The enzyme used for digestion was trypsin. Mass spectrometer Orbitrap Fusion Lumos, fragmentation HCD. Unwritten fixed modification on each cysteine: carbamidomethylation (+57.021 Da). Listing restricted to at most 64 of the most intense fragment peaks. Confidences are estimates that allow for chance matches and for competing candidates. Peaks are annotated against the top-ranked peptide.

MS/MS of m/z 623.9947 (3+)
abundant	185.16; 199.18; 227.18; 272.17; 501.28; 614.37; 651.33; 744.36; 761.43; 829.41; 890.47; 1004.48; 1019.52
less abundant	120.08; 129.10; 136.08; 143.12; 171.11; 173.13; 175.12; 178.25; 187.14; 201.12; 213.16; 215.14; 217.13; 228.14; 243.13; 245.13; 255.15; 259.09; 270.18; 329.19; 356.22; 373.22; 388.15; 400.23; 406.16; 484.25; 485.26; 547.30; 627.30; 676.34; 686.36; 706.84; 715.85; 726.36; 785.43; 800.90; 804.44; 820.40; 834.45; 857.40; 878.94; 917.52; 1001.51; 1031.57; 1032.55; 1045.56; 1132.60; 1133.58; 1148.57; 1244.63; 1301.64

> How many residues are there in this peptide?
Number of residues: 17.

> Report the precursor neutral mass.
That works out to 1868.962 Da: (m/z − 1.00728) × 3.

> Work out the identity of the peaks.
120.08 is imm(F) | 143.12 is internal GL-CO | 171.11 is internal GL | 175.12 is y1+ | 185.16 is a2+ | 213.16 is b2+ | 228.14 is internal GLG | 255.15 is y2-NH3+ | 270.18 is b3+ | 272.17 is y2+ | 400.23 is y3+ | 547.30 is y4+ | 651.33 is y11++ | 676.34 is y5+ | 706.84 is y12-H2O++ | 715.85 is y12++ | 744.36 is y13++ | 800.90 is y14++ | 804.44 is y6+ | 829.41 is y15++ | 878.94 is y16++ | 917.52 is y7+ | 1032.55 is y8+ | 1244.63 is y10+ | 1301.64 is y11+

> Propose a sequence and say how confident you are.
1) LVGLGEGPDDLKEFQPR (0.99)
Likely co-fragmented peptide: LLEEFIQTPR/2 at m/z 623.34, with 227.18 is b2+ | 373.22 is y3+ | 485.26 is b4+ | 501.28 is y4+ | 614.37 is y5+ | 761.43 is y6+ | 890.47 is y7+ | 1019.52 is y8+ | 1132.60 is y9+